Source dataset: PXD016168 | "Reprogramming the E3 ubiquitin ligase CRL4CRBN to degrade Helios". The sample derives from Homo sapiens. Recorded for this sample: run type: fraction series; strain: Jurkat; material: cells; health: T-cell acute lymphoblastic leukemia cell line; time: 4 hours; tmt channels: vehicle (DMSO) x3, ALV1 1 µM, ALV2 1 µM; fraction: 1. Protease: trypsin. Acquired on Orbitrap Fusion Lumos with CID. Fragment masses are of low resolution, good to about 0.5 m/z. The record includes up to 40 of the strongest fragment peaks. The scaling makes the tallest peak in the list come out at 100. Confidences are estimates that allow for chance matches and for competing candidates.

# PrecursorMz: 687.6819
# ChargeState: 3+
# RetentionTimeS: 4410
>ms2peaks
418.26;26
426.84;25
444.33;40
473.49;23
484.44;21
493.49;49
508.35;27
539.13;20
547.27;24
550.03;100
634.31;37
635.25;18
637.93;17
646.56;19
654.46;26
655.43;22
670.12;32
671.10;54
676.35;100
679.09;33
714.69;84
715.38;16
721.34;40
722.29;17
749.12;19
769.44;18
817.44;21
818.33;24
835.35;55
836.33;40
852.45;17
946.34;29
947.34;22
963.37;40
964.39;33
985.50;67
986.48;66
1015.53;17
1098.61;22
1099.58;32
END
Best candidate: [TMT6plex]-TLPIDTDIQNSSEENR [99%]
Mods: a TMT 6/10/11-plex tag on the N-terminus | Formula: C82[13C]4H142N23[15N]O34 | Matched intensity: 57% | Organism: Homo sapiens | Neutral mass: 2060.024 Da | Order taken from the database: T1-L2, P3-I4, T6-D7, E14-R16
Fragment annotation: 418.26 (y(3)), 547.27 (y(4)), 634.31 (y(5)), 721.34 (y(6)), 835.35 (y(7)), 963.37 (y(8)), 539.13 (y(9)++), 444.33 (b(2)), 654.46 (b(4)), 769.44 (b(5)), 985.50 (b(7)), 1098.61 (b(8)), 550.03 (b(8)++), 671.10 (b(10)++), 714.69 (b(11)++), 817.44 (y(7)-H2O), 818.33 (y(7)-NH3), 637.93 (y(11)-H2O++), 852.45 (b(6)-H2O), 749.12 (b(12)-H2O++), 635.25 (y(5) M+1), 722.29 (y(6) M+1)